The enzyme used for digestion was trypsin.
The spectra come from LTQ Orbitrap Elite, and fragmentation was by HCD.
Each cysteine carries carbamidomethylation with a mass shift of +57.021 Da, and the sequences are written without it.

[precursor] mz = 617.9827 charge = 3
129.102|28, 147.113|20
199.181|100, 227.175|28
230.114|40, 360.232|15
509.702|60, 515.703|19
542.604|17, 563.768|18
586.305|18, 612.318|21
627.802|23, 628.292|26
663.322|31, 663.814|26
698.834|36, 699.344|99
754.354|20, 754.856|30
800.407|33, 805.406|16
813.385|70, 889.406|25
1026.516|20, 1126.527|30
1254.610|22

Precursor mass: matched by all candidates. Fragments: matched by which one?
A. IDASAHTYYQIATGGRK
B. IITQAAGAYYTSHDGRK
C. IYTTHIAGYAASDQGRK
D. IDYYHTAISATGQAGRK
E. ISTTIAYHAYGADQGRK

Result: B, IITQAAGAYYTSHDGRK. Matched b and y ions per candidate: 2 for A, 13 for B, 2 for C, 2 for D and 2 for E.

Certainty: high
Annotated peaks: 147.113 y1 +K | 360.232 y3 +GR | 612.318 y5 +HD | 699.344 y6 +S | 800.407 y7 +T | 1126.527 y9 +YY | 563.768 y9²⁺ | 1254.610 y11 +GA | 627.802 y11²⁺ | 663.322 y12²⁺ +A | 698.834 y13²⁺ +A | 813.385 y15²⁺ +TQ | 227.175 b2 +II | 129.102 y1-H2O | 754.354 y14-NH3²⁺ | 199.181 a2 | 230.114 int(TQ) | 754.856 y14-NH3²⁺+i